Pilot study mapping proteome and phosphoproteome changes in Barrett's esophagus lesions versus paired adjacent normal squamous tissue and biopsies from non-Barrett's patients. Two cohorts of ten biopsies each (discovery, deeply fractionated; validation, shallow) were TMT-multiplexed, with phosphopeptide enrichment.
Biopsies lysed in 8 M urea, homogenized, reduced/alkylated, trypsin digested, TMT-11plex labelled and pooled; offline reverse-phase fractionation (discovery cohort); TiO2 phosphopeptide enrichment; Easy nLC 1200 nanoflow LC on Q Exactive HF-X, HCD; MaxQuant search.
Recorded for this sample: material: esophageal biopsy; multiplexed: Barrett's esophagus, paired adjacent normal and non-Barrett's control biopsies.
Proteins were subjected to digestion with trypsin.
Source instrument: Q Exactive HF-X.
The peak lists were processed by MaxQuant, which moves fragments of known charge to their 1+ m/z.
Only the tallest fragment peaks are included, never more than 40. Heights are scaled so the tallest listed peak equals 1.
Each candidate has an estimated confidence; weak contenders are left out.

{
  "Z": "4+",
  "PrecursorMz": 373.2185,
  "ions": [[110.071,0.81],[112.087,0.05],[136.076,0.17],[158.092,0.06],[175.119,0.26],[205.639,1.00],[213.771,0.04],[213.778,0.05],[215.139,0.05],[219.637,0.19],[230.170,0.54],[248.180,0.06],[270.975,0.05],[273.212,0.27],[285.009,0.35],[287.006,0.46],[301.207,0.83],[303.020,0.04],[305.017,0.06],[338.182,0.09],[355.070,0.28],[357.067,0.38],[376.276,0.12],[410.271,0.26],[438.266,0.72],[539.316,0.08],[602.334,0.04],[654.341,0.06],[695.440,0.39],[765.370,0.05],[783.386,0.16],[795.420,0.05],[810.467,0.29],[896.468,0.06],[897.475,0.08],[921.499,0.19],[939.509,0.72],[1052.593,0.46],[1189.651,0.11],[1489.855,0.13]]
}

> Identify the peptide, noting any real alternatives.
(+229.16)-AHLEDK(+229.16)YR 99%

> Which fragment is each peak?
110.071 = H immonium, 112.087 = R-NH3 immonium, 136.076 = Y immonium, 158.092 = y1-NH3, 175.119 = y1, 219.637 = b2++, 230.170 = cleaved tag, 273.212 = a1, 301.207 = b1, 338.182 = y2, 410.271 = a2, 438.266 = b2, 602.334 = internal EDK(+229.16), 695.440 = y3, 795.420 = b5, 810.467 = y4, 921.499 = y5-H2O, 939.509 = y5, 1052.593 = y6, 1189.651 = y7, 1489.855 = parent

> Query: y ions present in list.
y1, y2, y3, y4, y5, y6 and y7.

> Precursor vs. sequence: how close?
Since the calculated m/z is 373.2186, the error works out to -0.4 ppm.

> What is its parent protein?
Dystrophin (DMD, P11532), residues 3209 to 3216.